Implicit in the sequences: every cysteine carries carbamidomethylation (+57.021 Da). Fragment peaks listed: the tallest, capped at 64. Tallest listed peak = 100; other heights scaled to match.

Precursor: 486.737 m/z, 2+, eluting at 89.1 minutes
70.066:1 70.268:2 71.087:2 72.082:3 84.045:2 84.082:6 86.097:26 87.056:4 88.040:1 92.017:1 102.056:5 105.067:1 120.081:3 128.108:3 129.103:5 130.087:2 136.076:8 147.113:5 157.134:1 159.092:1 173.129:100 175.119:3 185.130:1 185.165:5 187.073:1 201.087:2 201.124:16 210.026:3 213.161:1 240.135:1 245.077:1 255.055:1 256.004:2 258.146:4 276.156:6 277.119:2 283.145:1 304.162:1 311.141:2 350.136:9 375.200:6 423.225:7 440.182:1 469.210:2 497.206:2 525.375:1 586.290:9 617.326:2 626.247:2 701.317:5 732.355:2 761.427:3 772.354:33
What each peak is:
* 147.113 = y1
* 276.156 = y2
* 423.225 = y3
* 586.290 = y4
* 701.317 = y5
* 772.354 = y6
* 201.124 = b2
* 129.103 = y1-H2O
* 130.087 = y1-NH3
* 258.146 = y2-H2O
* 173.129 = a2
* 157.134 = internal IA-CO
* 185.130 = internal IA
* 187.073 = internal AD
* 277.119 = internal FE
* 283.145 = internal YF-CO
* 311.141 = internal YF
* 350.136 = internal ADY
* 440.182 = internal YFE
* 497.206 = internal ADYF
* 84.045 = E-H2O immonium
* 84.082 = K-NH3 immonium
* 86.097 = L/I immonium
* 88.040 = D immonium
* 102.056 = E immonium
* 120.081 = F immonium
* 136.076 = Y immonium
Top candidate: SIADYFEK - 99%
Mods: none | Elemental formula: C45H65N9O15 | Monoisotopic mass: 971.4600 Da | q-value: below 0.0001
Apparently also in the isolation window: KVLLAEADELAER [z=3] - y1 175.119, y2 304.162, y3 375.200, b5 525.375, y5 617.326, y6 732.355

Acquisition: The proteins were cleaved with trypsin. Acquisition was done on Q Exactive.